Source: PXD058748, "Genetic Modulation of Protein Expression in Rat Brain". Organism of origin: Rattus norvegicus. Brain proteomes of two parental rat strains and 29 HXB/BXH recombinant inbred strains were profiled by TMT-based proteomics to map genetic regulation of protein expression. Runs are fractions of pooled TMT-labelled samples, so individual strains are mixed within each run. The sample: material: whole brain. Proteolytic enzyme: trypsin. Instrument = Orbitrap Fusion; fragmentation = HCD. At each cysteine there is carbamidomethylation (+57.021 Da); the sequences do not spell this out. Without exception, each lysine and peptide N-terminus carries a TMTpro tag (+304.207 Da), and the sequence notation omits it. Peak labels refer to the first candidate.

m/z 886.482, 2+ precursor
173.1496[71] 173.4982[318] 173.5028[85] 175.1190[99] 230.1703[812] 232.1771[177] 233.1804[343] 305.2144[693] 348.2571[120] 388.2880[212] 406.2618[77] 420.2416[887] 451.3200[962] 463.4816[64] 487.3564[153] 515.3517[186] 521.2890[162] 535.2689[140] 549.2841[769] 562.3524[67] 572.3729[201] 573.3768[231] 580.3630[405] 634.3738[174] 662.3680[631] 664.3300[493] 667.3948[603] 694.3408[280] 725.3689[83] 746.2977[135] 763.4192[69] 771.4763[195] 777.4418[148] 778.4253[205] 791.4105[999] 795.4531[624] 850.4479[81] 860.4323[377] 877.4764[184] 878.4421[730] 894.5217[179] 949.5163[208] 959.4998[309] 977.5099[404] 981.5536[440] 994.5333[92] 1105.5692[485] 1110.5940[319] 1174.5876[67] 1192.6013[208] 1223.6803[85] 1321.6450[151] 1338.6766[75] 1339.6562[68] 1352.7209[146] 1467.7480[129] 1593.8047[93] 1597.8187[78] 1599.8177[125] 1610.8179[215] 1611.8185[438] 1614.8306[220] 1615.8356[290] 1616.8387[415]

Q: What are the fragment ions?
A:
451.32,y1
580.36,y2
667.39,y3
795.45,y4
894.52,y5
981.55,y6
1110.59,y7
1223.68,y8
1352.72,y9
420.24,b1
549.28,b2
662.37,b3
791.41,b4
878.44,b5
977.51,b6
1105.57,b7
1192.60,b8
1321.65,b9
562.35,y2-H2O
777.44,y4-H2O
778.43,y4-NH3
860.43,b5-H2O
959.50,b6-H2O
1174.59,b8-H2O
521.29,a2
634.37,a3
763.42,a4
850.45,a5
949.52,a6
877.48,prec-H2O++
305.21,whole tag

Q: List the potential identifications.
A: DELESVQSEK - confident